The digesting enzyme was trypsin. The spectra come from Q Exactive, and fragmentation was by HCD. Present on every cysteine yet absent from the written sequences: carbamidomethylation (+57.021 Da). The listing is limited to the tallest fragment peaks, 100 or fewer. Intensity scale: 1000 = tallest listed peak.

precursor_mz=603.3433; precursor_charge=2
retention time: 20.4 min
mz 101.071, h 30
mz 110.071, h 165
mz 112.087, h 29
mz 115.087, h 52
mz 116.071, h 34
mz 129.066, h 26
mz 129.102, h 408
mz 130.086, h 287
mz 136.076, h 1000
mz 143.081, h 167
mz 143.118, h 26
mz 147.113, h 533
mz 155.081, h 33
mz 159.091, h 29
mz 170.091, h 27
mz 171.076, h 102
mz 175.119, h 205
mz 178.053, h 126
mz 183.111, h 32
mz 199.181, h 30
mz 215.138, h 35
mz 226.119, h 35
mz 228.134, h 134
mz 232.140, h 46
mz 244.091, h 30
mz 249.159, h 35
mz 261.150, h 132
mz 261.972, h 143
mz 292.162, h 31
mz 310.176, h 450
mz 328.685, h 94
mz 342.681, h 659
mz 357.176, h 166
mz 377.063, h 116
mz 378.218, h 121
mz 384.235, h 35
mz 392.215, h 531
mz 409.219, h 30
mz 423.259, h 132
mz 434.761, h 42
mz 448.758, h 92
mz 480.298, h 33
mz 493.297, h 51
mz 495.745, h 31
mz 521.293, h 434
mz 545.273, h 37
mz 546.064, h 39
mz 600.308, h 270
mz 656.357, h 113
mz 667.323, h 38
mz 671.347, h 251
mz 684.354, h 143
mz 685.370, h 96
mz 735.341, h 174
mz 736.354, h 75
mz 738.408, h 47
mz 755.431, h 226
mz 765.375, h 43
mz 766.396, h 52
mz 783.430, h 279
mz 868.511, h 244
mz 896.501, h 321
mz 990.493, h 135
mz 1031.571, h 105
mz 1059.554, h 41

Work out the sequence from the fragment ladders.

The precursor sits at m/z 603.3433 with charge 2+, so the neutral mass is 1204.672 Da.

y series, C-terminal end first, starting from the mass of water plus a proton (19.018):
y1 147.113: +128.095 = K
y2 310.176: +163.063 = Y
y3 423.259: +113.083 = L/I
Last y -> MH+ (whole peptide): 782.42 = a gap (residues unknown)

The b series goes from the N-terminus, and its starting value is a proton (1.007):
b 384.235: +383.228 = a gap (residues unknown)
b 521.293: +137.058 = H
b 684.354: +163.061 = Y
b 783.430: +99.076 = V
b 896.501: +113.071 = L/I
What remains between the final b ion and the whole peptide (MH+, less water)? 291.17 = a gap that may be K + Y (this step gives no order)

These steps get as far as <gap 383.228>HYVLYK, leaving the gaps open. Any L could be I.

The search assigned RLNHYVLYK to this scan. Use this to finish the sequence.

383.228: RLN, 383.228 by calculation
Peptide mass: 1204.672 Da (calculated).

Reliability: 99%
Peak assignments: 136.076 = imm Y, 342.681 = b5++, 147.113 = y1+, 392.215 = b6++, 310.176 = y2+, 521.293 = b4+, 129.102 = y1-H2O+, 896.501 = b7+, 130.086 = y1-NH3+, 783.430 = b6+, 868.511 = a7+, 755.431 = a6+, 110.071 = imm H, 684.354 = b5+, 228.134 = internal LN, 423.259 = y3+, 261.150 = b4++, 656.357 = a5+, 448.758 = b7++, 766.396 = b6-NH3+, 493.297 = a4+, 667.323 = b5-NH3+, 384.235 = b3+, 112.087 = imm R-NH3